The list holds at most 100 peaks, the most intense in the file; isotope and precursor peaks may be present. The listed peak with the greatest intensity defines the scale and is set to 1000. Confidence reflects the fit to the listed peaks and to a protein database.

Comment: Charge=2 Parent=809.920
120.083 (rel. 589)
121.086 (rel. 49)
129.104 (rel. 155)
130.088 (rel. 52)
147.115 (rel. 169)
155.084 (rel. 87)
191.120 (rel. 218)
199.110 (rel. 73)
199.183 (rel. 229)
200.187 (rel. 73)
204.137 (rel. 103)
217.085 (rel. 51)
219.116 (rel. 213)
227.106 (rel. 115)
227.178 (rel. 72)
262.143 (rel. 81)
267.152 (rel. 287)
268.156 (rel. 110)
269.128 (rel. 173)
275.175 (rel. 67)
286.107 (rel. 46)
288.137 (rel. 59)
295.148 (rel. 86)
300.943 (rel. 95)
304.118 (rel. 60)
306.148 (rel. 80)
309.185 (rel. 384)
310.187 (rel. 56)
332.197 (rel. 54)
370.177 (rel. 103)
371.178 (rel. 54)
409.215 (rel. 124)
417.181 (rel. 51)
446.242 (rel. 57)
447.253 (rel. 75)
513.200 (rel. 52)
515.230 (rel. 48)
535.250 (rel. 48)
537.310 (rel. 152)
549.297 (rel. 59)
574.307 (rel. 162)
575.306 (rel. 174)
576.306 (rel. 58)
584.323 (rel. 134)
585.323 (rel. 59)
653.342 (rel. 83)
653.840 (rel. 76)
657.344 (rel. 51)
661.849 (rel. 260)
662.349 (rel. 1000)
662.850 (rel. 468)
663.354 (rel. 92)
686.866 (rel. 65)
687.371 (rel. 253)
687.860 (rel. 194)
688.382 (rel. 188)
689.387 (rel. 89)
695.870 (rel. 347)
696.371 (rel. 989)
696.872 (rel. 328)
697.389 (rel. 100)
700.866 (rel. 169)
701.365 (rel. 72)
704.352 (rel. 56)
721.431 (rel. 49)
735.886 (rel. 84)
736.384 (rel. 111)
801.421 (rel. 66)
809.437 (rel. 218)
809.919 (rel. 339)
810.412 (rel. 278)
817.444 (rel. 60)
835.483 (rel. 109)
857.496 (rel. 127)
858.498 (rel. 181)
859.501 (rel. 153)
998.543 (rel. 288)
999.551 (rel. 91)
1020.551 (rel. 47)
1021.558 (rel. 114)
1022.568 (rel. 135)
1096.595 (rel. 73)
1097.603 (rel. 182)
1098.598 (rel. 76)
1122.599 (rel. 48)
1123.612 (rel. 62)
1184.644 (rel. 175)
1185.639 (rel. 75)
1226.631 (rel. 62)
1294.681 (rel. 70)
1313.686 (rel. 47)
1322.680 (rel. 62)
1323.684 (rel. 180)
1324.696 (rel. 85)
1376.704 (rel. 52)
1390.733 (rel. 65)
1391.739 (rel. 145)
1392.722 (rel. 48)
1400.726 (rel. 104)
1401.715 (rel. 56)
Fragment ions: 147.115: y(1) +K | 262.143: y(2) +D | 409.215: y(3) +F | 537.310: y(4) +K | 721.431: y(6) +AI | 835.483: y(7) +N | 998.543: y(8) +Y | 1097.603: y(9) +V | 1184.644: y(10) +S | 1313.686: y(11) +E | 657.344: y(11)^2+ | 1400.726: y(12) +S | 700.866: y(12)^2+ | 736.384: y(13)^2+ +A | 219.116: b(2) +FA | 306.148: b(3) +S | 129.104: y(1)-H2O | 130.088: y(1)-NH3 | 584.323: y(10)-NH3^2+ | 288.137: b(3)-H2O | 417.181: b(4)-H2O | 191.120: a(2) | 809.919: p^2+ | 286.107: internal SES-H2O | 304.118: internal SES | 120.083: Imm-F | 121.086: Imm-F iso1 | 701.365: y(12)^2+ iso1 | 999.551: y(8) iso1 | 1098.598: y(9) iso1 | 1185.639: y(10) iso1
Candidate: FASESVYNAIKFDK (prob. 99%)
Share of listed intensity explained: 29%; Cleavages seen: 12 of 13; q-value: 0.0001; Protein match: Aldehyde-alcohol dehydrogenase (adhE, A0AB35G039); Residues: 92-105; Order taken from the database: A9-I10
Probable co-eluting peptide: LIPGNTYGIIGANGAGK (2+, m/z 808.46): 204.137: y(2) | 227.178: b(2) | 275.175: y(3) | 332.197: y(4) | 446.242: y(5) | 857.496: y(10)

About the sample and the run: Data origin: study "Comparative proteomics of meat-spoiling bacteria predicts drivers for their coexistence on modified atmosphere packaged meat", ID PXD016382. Conditions of this sample: material: bacterial cells; medium: meat simulation medium; time: exponential growth phase. Proteins were digested with trypsin. MS2 spectra: HCD, acquired on Q Exactive HF-X.